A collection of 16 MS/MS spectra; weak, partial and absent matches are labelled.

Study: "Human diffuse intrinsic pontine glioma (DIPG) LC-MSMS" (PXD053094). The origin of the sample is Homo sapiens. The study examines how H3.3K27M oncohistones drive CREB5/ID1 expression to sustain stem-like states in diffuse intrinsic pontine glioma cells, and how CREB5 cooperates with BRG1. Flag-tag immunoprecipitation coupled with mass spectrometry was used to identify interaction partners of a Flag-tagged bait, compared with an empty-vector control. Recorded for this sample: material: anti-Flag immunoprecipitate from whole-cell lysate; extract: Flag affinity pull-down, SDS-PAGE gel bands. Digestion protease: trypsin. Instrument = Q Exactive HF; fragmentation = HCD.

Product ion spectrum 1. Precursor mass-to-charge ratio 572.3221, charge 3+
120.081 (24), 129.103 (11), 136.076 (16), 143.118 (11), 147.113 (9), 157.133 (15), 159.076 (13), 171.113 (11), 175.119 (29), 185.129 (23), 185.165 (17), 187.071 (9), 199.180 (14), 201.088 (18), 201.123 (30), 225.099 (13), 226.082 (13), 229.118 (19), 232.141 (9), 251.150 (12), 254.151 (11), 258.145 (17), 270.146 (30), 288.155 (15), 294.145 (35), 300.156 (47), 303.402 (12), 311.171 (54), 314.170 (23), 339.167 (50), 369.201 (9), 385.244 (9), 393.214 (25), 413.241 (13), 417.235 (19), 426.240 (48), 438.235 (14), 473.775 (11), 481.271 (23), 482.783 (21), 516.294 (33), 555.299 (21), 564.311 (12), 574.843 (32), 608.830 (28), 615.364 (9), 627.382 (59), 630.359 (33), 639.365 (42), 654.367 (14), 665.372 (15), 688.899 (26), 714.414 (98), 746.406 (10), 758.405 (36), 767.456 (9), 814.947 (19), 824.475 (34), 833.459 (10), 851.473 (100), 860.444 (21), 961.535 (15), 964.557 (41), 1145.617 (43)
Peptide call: (pyro)-ENIVEAIIHSPELIR
ID confidence: medium
Observed mass: 1713.944 Da
Fragment matches: y1 +R 175.12, y5 627.38, y6 +S 714.41, y7 +H 851.47, y7^2 426.24, y8 +I 964.56, y8^2 482.78, y10^2 +AI 574.84, y11^2 +E 639.37, y12^2 +V 688.90, b2 +(pyro)-EN 226.08, b3 +I 339.17, b4 +V 438.24, y7-18 833.46, y7-18^2 417.24, y8-18^2 473.78, y11-18^2 630.36, a3 311.17, int AI-28 157.13, int AI 185.13, int EA 201.09, int VE-28 201.12, int HS 225.10, int VE 229.12, int IH 251.15, int VEA 300.16, int EAI 314.17, int IVEA 413.24

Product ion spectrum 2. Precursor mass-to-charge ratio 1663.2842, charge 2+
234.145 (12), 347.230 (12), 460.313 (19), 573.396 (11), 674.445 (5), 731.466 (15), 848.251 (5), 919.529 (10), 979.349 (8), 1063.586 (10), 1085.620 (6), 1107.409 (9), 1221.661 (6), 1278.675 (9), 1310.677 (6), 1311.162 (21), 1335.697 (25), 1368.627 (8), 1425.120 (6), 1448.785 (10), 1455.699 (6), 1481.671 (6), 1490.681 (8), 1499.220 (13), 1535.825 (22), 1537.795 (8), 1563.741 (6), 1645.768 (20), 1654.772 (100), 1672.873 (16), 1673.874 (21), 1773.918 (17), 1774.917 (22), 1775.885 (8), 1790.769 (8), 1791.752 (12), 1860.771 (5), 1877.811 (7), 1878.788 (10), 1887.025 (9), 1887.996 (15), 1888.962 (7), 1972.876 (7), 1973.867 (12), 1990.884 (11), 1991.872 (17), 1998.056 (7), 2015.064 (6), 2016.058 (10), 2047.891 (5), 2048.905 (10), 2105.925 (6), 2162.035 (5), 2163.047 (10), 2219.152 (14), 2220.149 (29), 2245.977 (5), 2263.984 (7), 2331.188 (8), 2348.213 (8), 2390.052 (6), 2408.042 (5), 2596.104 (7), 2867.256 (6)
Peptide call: KEAESCDCLQGFQLTHSLGGGTGSGMGTLLISK
ID confidence: low
Next best: KEAESCDCLQGFQLTHSLGGGTGSGMGTLLLSK (low)
Observed mass: 3324.554 Da
Fragment matches, taking the likeliest candidate: y2 +SK 234.15, y3 +I 347.23, y4 +L 460.31, y5 +L 573.40, y6 +T 674.45, y7 +G 731.47, y9 +GM 919.53, y11 +GS 1063.59, y13 +GT 1221.66, y14 +G 1278.68, y15 +G 1335.70, y16 +L 1448.79, y17 +S 1535.83, y18 +H 1672.87, y19 +T 1773.92, y20 +L 1887.03, y21 +Q 2015.06, y23 +GF 2219.15, y30^2 1499.22, b16 1790.77, b17 +S 1877.81, b18 +L 1990.88, y21-17 1998.06, y30-17^2 1490.68, b17-17 1860.77, b18-18 1972.88, b18-17 1973.87, b22-17 2245.98, b24-17 2390.05, b29-17^2 1425.12, b30-17^2 1481.67, prec-17^2 1654.77, y18+i 1673.87, y19+i 1774.92, b18+i 1991.87, y21+i 2016.06, y23+i 2220.15

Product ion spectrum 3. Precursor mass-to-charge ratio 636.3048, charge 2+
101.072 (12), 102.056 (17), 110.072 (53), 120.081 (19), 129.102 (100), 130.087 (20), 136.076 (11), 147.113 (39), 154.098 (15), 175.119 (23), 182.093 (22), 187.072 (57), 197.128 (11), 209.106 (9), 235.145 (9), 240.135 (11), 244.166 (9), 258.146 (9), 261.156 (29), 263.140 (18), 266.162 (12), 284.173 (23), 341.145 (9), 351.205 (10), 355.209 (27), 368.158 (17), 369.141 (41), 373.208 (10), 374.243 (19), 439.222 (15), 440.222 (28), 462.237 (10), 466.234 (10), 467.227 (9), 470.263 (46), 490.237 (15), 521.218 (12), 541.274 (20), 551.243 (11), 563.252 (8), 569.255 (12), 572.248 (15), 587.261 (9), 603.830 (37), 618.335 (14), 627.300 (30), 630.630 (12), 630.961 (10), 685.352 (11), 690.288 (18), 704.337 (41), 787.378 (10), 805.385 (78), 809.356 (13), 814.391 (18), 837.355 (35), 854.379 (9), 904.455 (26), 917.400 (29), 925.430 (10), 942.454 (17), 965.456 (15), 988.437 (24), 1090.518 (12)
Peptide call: QAGE(-h2o)VTYADAHK
ID confidence: low
Observed mass: 1270.595 Da
Fragment matches: y1 +K 147.11, y2 +H 284.17, y3 +A 355.21, y5 +AD 541.27, y6 +Y 704.34, y7 +T 805.39, y8 +V 904.46, b4 368.16, b5 +V 467.23, b9 917.40, b10 +A 988.44, b11^2 +H 563.25, y1-18 129.10, y1-17 130.09, y2-18 266.16, y7-18 787.38, b2-18 182.09, b6-17 551.24, a1 101.07, prec-18^2 627.30, H immonium 110.07, Y immonium 136.08

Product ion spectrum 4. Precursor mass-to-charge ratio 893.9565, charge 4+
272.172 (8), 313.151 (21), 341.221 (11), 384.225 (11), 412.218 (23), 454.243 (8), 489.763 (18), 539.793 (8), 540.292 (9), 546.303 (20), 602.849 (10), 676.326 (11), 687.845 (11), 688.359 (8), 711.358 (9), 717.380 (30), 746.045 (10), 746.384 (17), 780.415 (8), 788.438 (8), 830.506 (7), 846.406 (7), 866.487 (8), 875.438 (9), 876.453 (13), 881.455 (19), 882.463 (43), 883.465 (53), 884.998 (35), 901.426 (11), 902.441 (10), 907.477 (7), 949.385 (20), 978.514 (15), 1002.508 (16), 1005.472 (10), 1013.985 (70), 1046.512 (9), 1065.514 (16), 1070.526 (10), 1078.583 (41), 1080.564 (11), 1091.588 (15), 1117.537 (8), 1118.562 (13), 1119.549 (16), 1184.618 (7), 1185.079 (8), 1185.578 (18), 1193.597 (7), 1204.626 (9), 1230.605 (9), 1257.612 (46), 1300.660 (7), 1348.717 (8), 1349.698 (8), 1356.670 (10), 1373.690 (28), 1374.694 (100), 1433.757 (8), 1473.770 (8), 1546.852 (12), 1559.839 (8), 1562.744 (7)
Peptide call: no confident match
Observed mass: 3571.797 Da

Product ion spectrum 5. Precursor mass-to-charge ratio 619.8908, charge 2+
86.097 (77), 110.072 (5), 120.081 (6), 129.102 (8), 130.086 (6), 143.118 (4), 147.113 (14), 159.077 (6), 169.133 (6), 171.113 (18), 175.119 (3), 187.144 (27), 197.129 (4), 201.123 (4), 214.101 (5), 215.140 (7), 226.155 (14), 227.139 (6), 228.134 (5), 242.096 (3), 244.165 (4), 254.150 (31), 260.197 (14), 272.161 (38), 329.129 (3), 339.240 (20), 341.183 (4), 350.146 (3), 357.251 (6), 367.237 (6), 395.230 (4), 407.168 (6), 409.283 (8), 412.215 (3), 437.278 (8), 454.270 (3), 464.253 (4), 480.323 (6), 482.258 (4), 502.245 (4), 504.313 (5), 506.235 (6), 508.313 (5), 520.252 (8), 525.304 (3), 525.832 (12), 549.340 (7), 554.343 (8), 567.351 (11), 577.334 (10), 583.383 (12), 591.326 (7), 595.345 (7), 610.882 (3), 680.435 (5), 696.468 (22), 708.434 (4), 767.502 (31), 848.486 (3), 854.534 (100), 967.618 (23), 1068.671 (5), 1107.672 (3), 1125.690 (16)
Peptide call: LGTLSALD(-h2o)ILIK
ID confidence: fairly high
Theoretical neutral mass: 1237.7646 Da
Protein match: Cullin-associated NEDD8-dissociated protein 1 (CAND1, Q86VP6)
Observed mass: 1237.767 Da
Fragment matches: y1 +K 147.11, y2 +I 260.20, y5 +D(-h2o)IL 583.38, y6 +L 696.47, y7 +A 767.50, y8 +S 854.53, y9 +L 967.62, y10 +T 1068.67, y11 +G 1125.69, b2 +LG 171.11, b3 +T 272.16, y1-18 129.10, y1-17 130.09, y10-18^2 525.83, y11-18 1107.67, y11-18^2 554.34, b3-18 254.15, b4-18 367.24, b5-18 454.27, b6-18 525.30, b9-18 848.49, a2 143.12, a3 244.17, prec-18^2 610.88, int GT 159.08, int TL-28 187.14, int TL-18 197.13, int LS 201.12, int TL 215.14, int ALD(-h2o)I 395.23, int LD(-h2o)IL 437.28, L/I immonium 86.10

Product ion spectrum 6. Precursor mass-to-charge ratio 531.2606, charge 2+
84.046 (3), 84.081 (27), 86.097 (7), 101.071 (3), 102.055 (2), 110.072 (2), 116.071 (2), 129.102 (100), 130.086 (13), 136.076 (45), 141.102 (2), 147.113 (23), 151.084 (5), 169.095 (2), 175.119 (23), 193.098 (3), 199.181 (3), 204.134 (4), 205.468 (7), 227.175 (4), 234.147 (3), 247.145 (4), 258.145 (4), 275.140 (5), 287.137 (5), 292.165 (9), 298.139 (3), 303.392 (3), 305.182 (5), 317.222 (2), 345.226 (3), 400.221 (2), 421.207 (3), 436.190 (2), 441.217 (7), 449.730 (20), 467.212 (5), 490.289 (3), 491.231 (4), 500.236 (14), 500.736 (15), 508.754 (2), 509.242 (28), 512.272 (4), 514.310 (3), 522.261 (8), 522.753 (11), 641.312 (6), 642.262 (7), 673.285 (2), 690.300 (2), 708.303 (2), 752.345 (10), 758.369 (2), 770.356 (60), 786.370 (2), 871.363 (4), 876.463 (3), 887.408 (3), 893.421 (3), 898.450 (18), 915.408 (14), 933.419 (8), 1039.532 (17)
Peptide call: YKEETIEK + a sodium ion in place of a proton (+21.982 Da) (site open)
ID confidence: fairly high
Protein match: Large ribosomal subunit protein uL24 (RPL26, P61254)
Observed mass: 1060.507 Da
Fragment matches: y1 +K 147.11, y4 +TIE 490.29, y5 +E(na) 641.31, y6 +E 770.36, y7 +K 898.45, y7^2 449.73, b2 +YK 292.17, b3 +E 421.21, b5 +E(na)T 673.29, b6 +I 786.37, b7 +E 915.41, y1-18 129.10, y1-17 130.09, y2-18 258.15, y6-18 752.35, y7-17^2 441.22, b2-17 275.14, a6 758.37, a7 887.41, prec-18^2 522.26, prec-17^2 522.75, E-18 immonium 84.05, K-17 immonium 84.08, L/I immonium 86.10, E immonium 102.06, Y immonium 136.08

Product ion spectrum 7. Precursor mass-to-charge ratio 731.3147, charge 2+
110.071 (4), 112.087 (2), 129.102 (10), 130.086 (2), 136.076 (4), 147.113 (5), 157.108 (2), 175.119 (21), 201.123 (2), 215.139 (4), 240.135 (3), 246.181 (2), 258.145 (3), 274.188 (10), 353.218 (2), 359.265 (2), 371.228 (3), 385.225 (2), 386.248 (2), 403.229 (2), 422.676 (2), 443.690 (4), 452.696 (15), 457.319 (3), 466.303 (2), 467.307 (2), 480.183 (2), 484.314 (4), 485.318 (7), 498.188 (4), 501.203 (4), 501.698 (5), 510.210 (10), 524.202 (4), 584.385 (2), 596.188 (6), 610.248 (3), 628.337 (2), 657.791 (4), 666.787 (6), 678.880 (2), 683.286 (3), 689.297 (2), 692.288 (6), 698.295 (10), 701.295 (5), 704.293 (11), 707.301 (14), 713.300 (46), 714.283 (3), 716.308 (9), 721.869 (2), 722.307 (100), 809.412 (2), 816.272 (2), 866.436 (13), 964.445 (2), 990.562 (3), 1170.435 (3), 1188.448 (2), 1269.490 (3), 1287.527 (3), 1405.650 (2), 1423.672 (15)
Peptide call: ELAEDGYSGVEVR, carrying a calcium ion in place of two protons (+37.947 Da) at an undetermined site
ID confidence: fairly high
Protein match: Small ribosomal subunit protein uS3 (RPS3, P23396)
Observed mass: 1460.615 Da
Fragment matches: y1 +R 175.12, y2 +V 274.19, y3 +E 403.23, y7 809.41, y8 +G 866.44, y11^2 +AE(ca)D 610.25, y12^2 +L 666.79, b5 596.19, b7 +GY 816.27, b11 1188.45, y1-18 157.11, y6-18 628.34, y9-17 964.45, y12-18^2 657.79, b11-18 1170.44, b12-18 1269.49, a2 215.14, prec-18^2 722.31, R-17 immonium 112.09, Y immonium 136.08

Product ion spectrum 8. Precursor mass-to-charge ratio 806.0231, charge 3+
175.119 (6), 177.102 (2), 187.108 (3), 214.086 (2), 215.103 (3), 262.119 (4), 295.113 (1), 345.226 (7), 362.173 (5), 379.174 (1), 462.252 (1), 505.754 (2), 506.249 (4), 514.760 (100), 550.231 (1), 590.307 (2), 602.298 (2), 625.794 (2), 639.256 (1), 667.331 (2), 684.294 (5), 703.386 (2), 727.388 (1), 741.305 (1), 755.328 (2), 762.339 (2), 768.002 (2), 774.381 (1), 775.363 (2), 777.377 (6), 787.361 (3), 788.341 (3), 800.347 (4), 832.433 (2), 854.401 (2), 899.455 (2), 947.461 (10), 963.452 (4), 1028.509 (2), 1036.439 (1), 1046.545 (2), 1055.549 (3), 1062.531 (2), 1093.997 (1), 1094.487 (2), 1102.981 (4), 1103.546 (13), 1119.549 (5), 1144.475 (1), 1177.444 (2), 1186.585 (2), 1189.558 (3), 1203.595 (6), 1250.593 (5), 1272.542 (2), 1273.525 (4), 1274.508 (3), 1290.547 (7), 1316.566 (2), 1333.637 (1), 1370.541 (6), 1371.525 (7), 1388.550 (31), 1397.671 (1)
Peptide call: NPPGFAFVEFEDPRDAEDAVR, carrying a calcium ion in place of two protons (+37.947 Da) at an undetermined site
ID confidence: low
Observed mass: 2415.047 Da
Fragment matches: y1 +R 175.12, y3 +AV 345.23, y7 775.36, y9 +PR 1028.51, y9^2 514.76, y19^2 1102.98, b10 1144.48, b11 +E 1273.53, b12 +D 1388.55, y7-18^2 379.17, y9-18^2 505.75, y9-17^2 506.25, b12-18 1370.54, b12-17 1371.53, prec-17^3 800.35, int PRDAED 684.29

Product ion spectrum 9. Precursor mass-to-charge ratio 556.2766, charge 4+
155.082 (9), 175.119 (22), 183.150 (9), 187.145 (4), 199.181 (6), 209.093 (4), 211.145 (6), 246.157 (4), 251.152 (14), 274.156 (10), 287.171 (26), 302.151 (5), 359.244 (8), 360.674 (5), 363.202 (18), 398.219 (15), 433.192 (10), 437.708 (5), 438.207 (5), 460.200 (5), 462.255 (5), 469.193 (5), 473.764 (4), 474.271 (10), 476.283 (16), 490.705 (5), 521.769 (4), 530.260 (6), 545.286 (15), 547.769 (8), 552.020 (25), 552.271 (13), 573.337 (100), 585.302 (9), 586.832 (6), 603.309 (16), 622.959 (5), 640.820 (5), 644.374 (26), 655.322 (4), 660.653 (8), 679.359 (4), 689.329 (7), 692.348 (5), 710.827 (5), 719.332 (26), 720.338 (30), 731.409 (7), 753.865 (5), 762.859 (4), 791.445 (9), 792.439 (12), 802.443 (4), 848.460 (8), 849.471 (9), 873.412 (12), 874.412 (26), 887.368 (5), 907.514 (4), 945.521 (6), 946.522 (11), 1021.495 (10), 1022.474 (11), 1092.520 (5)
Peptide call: NKLNDLEDALQQAKEDLAR, carrying a potassium ion in place of a proton (+37.956 Da) at an undetermined site
ID confidence: fairly high
Protein match: Keratin, type II cytoskeletal 1 (KRT1, P04264)
Observed mass: 2221.077 Da
Fragment matches: y1 +R 175.12, y2 +A 246.16, y3 +L 359.24, y4 +D 474.27, y5 +E 603.31, y6 +K 731.41, y7 +A 802.44, y12^2 679.36, y13^2 +E(k) 762.86, y16^3 +NDL 622.96, y17^3 +L 660.65, b5 585.30, b7^2 +LE(k) 433.19, b8^2 +D 490.71, b12^2 710.83, prec-17^4 552.02, prec-17^4+i 552.27

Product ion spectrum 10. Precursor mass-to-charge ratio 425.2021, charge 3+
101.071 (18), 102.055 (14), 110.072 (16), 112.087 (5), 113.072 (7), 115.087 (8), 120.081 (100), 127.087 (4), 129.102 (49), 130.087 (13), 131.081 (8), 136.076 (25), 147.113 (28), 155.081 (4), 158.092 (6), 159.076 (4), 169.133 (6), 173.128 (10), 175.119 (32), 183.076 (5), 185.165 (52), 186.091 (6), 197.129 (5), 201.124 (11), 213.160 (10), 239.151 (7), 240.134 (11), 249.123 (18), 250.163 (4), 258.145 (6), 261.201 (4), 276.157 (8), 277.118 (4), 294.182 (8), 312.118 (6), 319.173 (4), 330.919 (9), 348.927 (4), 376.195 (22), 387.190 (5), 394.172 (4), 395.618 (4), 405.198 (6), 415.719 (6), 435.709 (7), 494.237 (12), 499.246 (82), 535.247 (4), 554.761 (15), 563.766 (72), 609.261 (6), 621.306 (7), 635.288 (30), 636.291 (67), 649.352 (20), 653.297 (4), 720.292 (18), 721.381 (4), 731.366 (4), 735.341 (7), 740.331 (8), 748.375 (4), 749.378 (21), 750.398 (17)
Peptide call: FESR(me)SGGYGGSR
ID confidence: fairly high
Theoretical neutral mass: 1272.5847 Da
Protein match: Cold-inducible RNA-binding protein (CIRBP, Q14011)
Observed mass: 1272.584 Da
Fragment matches: y1 +R 175.12, y3 +GS 319.17, y4 +G 376.20, y7 +GGY 653.30, y8 +S 740.33, y10^2 +SR(me) 499.25, y11^2 +E 563.77, b2 +FE 277.12, b5 +SR(me)S 621.31, b7 +GG 735.34, y1-17 158.09, y7-18 635.29, y11-18^2 554.76, a2 249.12, E immonium 102.06, R-17 immonium 112.09, F immonium 120.08, Y immonium 136.08

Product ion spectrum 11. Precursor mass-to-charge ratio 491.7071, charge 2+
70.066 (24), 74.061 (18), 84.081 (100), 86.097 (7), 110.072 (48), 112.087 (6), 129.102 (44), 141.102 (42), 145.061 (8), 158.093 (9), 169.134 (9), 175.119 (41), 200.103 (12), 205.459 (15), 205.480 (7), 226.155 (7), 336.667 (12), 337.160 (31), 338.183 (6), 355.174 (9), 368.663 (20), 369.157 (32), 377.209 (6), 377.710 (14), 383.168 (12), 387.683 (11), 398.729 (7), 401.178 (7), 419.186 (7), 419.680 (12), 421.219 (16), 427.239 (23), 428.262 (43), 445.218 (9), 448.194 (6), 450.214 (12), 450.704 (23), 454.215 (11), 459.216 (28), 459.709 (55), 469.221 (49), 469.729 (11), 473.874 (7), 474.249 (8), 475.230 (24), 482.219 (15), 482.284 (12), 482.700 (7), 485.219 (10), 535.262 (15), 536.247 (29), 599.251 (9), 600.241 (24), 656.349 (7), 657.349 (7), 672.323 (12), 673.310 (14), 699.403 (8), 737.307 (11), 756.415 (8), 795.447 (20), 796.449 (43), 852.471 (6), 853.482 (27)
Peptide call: SGTHN(deam)M(ox)YR
ID confidence: high
Theoretical neutral mass: 981.3974 Da
Protein match: Large ribosomal subunit protein eL20 (RPL18A, Q02543)
Observed mass: 981.400 Da
Fragment matches: y1 +R 175.12, y2 +Y 338.18, y3 +M(ox) 485.22, y4 +N(deam) 600.24, y5 +H 737.31, y5^2 369.16, y6^2 +T 419.68, y7^2 +G 448.19, b2 +SG 145.06, b4 +TH 383.17, y1-17 158.09, y3-64 421.22, y4-64 536.25, y5-64 673.31, y5-64^2 337.16, y6-64^2 387.68, a4 355.17, prec-64^2 459.71, prec-18^2 482.70, T immonium 74.06, H immonium 110.07, R-17 immonium 112.09

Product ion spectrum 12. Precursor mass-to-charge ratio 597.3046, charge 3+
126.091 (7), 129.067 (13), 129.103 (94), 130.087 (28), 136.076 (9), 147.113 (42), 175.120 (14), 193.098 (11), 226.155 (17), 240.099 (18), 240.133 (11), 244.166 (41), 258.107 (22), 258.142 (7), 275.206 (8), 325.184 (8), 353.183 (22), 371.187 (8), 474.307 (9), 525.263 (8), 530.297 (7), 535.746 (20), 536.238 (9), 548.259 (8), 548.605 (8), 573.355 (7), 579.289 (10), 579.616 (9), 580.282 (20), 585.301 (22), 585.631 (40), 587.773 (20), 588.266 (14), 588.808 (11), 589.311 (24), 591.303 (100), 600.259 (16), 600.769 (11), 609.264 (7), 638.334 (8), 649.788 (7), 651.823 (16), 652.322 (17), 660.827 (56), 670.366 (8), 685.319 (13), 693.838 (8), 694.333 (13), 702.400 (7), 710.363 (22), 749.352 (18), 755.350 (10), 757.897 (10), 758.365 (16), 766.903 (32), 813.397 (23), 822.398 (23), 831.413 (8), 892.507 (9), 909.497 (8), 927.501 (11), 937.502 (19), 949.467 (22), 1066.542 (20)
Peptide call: EQIVPKPEEEVAQKK, carrying a calcium ion in place of two protons (+37.947 Da) at an undetermined site
ID confidence: fairly high
Protein match: Large ribosomal subunit protein uL22 (RPL17, P18621)
Observed mass: 1788.892 Da
Fragment matches: y1 +K 147.11, y2 +K 275.21, y4 +AQ 474.31, y9^2 548.26, y11^2 +PK 660.83, y12^2 +V 710.36, y13^2 +I 766.90, b2 +EQ 258.11, b3 +I 371.19, b10^2 609.26, b12^2 +VA 694.33, b13^2 +Q 758.37, b14^2 +K 822.40, y1-18 129.10, y1-17 130.09, y11-18^2 651.82, y11-17^2 652.32, y13-18^2 757.90, b2-18 240.10, b3-18 353.18, b9-18^2 535.75, b9-17^2 536.24, b10-18^2 600.26, b10-17^2 600.77, b11-18^2 649.79, b12-18^2 685.32, b13-18^2 749.35, b14-18^2 813.40, prec-18^3 591.30, int PK 226.16

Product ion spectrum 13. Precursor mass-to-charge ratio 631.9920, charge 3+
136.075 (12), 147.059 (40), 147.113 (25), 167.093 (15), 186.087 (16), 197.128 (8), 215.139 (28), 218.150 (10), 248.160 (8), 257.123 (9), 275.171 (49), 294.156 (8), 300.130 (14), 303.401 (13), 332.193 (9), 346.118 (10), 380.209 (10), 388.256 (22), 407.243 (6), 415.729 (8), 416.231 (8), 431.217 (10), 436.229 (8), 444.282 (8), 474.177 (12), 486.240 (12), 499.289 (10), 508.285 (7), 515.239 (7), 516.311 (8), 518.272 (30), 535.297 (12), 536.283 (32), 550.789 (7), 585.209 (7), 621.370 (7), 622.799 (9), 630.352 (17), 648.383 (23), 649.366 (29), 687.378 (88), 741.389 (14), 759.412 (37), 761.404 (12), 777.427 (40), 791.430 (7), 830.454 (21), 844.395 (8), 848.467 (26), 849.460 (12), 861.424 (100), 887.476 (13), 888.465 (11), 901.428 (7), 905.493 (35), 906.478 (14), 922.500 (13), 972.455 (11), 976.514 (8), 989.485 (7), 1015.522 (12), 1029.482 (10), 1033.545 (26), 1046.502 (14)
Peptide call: (cam)-EIVHIQAGQC(pam)GNQIGAK
ID confidence: very low
Next best: (cam)-EIVHLQAGQC(pam)GNQIGAK (very low)
Observed mass: 1892.954 Da
Fragment matches, taking the likeliest candidate: y1 +K 147.11, y2 +A 218.15, y3 +G 275.17, y4 +I 388.26, y5 +Q 516.31, y6 +N 630.35, y7 +G 687.38, y8 +C(pam) 861.42, y8^2 431.22, y9 +Q 989.49, y10 +G 1046.50, b4 536.28, b5 +I 649.37, b6 +Q 777.43, b7 +A 848.47, b8 +G 905.49, b9 +Q 1033.55, y5-17 499.29, y8-17 844.40, y9-17 972.46, y10-17 1029.48, y10-17^2 515.24, b4-18 518.27, b6-18 759.41, b6-18^2 380.21, b7-18 830.45, b7-18^2 415.73, b8-18 887.48, b8-17 888.47, b9-18 1015.52, a4 508.29, a5 621.37, int GQ 186.09, int QAG 257.12, int GNQ 300.13, int C(pam)GN 346.12, int QC(pam)GN 474.18, b7-18^2+i 416.23

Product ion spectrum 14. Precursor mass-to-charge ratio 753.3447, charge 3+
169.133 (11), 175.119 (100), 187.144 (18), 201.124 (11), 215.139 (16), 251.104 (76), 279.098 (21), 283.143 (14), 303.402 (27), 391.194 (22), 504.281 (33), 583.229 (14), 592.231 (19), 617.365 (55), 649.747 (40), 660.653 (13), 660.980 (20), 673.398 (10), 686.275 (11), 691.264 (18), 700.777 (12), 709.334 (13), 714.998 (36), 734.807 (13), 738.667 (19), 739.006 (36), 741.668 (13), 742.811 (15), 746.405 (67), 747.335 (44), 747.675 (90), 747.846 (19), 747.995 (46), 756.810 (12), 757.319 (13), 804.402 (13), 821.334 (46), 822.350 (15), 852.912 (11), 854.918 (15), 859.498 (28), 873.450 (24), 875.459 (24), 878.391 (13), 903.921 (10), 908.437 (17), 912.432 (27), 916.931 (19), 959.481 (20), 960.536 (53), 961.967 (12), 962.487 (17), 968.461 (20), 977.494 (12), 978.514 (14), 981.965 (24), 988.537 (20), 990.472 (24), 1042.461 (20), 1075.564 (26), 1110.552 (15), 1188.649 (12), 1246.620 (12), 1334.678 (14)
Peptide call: DYFEEYGKIDTIEIITDR plus a calcium ion in place of two protons (+37.947 Da), site not determined
ID confidence: fairly high
Protein match: Heterogeneous nuclear ribonucleoproteins A2/B1 (HNRNPA2B1, P22626)
Observed mass: 2257.012 Da
Fragment matches: y1 +R 175.12, y3 +TD 391.19, y4 +I 504.28, y5 +I 617.37, y6 +E 746.41, y7 +I 859.50, y8 +T 960.54, y9 +D 1075.56, y10 +I 1188.65, y15^2 916.93, y16^2 +F 990.47, y16^3 660.65, y17^3 +Y 715.00, b2 +DY 279.10, b9^2 592.23, b10^2 +D 649.75, b12^2 +TI 756.81, b13^2 +E 821.33, b17^2 1042.46, y16-17^2 981.97, b9-18^2 583.23, b11-18^2 691.26, a2 251.10, prec-18^3 747.34, prec-17^3 747.68, int TI-28 187.14, int TI 215.14

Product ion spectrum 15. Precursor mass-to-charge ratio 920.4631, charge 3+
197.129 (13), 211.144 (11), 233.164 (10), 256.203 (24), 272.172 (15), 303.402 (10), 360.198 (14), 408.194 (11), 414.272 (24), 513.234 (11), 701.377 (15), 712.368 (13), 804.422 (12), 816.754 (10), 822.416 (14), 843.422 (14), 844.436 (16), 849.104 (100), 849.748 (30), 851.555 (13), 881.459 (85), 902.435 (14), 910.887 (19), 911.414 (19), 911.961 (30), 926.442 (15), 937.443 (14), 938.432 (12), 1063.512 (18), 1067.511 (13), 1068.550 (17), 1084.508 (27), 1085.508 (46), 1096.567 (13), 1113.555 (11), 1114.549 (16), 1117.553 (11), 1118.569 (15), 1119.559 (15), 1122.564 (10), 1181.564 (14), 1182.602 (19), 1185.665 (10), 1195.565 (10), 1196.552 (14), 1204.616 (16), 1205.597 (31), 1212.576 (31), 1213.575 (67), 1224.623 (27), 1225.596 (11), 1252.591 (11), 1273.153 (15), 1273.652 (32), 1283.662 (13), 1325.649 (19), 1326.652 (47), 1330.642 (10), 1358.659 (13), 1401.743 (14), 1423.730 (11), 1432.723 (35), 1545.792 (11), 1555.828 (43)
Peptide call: DVPPLSETEATPVPIKDMEIAQTQK with a sodium ion in place of a proton (+21.982 Da) (unlocalised)
ID confidence: low
Observed mass: 2758.367 Da
Fragment matches: y9 1085.51, y12 +PIK 1423.73, y12^2 712.37, y20^2 1119.56, y22^2 +PL 1224.62, y22^3 816.75, y23^2 +P 1273.15, y23^3 849.10, y10-17 1196.55, y23^2+i 1273.65

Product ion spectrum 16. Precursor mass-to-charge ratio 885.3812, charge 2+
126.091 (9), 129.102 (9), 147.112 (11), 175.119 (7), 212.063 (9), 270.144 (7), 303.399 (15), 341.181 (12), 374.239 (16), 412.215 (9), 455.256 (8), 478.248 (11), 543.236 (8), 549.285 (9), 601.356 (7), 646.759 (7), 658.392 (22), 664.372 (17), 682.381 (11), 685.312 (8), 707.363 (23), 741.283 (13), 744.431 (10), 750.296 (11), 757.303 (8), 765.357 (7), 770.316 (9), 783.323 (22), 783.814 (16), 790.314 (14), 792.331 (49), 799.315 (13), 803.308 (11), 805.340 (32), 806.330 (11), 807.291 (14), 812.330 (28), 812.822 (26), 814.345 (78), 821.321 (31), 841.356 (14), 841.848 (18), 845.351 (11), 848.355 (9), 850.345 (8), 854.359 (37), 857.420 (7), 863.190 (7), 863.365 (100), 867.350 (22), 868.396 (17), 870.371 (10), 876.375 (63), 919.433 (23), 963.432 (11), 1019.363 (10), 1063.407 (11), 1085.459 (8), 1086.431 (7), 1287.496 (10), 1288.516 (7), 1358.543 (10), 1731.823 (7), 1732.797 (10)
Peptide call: no peptide assigned
Observed mass: 1768.748 Da